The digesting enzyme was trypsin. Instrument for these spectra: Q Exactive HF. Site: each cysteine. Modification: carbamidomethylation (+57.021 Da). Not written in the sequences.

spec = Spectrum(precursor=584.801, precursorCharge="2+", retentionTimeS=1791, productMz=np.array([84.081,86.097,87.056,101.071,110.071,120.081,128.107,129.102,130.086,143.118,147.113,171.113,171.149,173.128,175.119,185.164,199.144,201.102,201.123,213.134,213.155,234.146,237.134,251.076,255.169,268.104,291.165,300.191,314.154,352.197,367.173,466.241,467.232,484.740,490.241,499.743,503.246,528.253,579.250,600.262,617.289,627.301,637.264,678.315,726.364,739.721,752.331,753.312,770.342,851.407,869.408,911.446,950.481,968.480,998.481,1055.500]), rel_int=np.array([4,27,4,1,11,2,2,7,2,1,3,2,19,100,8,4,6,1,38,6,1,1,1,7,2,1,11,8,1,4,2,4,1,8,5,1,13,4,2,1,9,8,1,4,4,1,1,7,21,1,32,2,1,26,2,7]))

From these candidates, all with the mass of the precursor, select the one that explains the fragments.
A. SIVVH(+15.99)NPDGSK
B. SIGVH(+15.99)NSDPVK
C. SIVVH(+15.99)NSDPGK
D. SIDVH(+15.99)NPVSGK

The answer is A, SIVVH(+15.99)NPDGSK.

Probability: 90%
Annotation: 84.081 -> imm. K-NH3, 86.097 -> imm. L/I, 87.056 -> imm. N, 110.071 -> imm. H, 129.102 -> y1-H2O, 130.086 -> y1-NH3, 147.113 -> y1, 171.149 -> internal-VV-CO, 173.128 -> a2, 199.144 -> internal-VV, 201.123 -> b2, 234.146 -> y2, 268.104 -> internal-H(+15.99)N, 291.165 -> y3, 300.191 -> b3, 352.197 -> internal-VVH(+15.99), 367.173 -> internal-VH(+15.99)N, 466.241 -> internal-VVH(+15.99)N, 484.740 -> y9 2+, 503.246 -> y5, 600.262 -> y6-NH3, 617.289 -> y6, 752.331 -> y7-H2O, 753.312 -> y7-NH3, 770.342 -> y7, 851.407 -> y8-H2O, 869.408 -> y8, 968.480 -> y9